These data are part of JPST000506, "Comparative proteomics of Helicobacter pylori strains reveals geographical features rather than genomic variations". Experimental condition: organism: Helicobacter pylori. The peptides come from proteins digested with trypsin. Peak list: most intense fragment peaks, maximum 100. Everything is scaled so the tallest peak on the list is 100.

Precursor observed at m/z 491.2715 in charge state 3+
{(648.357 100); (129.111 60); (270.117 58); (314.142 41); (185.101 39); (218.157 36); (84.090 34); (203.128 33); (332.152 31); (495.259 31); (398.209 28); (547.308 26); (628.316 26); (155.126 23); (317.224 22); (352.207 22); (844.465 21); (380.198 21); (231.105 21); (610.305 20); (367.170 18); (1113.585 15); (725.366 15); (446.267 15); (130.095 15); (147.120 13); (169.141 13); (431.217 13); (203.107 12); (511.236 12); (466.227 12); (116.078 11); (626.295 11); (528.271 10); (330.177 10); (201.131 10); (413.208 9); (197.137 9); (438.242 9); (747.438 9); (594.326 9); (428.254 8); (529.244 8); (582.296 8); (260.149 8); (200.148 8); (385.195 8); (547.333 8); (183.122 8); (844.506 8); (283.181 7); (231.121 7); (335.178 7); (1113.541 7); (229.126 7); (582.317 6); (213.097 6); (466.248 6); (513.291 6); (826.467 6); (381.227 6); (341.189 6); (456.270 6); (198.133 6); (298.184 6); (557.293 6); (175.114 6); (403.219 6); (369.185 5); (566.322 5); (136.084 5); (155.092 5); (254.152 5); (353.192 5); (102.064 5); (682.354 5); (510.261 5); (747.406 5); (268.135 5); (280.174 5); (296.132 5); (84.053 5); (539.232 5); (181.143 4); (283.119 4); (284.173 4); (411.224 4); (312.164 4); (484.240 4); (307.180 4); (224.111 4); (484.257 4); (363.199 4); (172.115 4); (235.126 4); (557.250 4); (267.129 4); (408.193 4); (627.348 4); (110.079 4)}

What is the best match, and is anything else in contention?
  VMKPGDPVTTEVAK [very high, 99%]

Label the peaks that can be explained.
b2 at 231.121, y3 at 317.224, KPGD internal at 398.209, DPVT internal at 413.208, y4-H2O at 428.254, VTTE internal at 431.217, y4 at 446.267, b4 at 456.270, b5 at 513.291, PVTTE internal at 528.271, y5 at 547.308, y11^2+ at 557.293, b6-H2O at 610.305, b6 at 628.316, y6 at 648.357, b7 at 725.366, y7 at 747.438, y8-H2O at 826.467, y8 at 844.465, y11 at 1113.585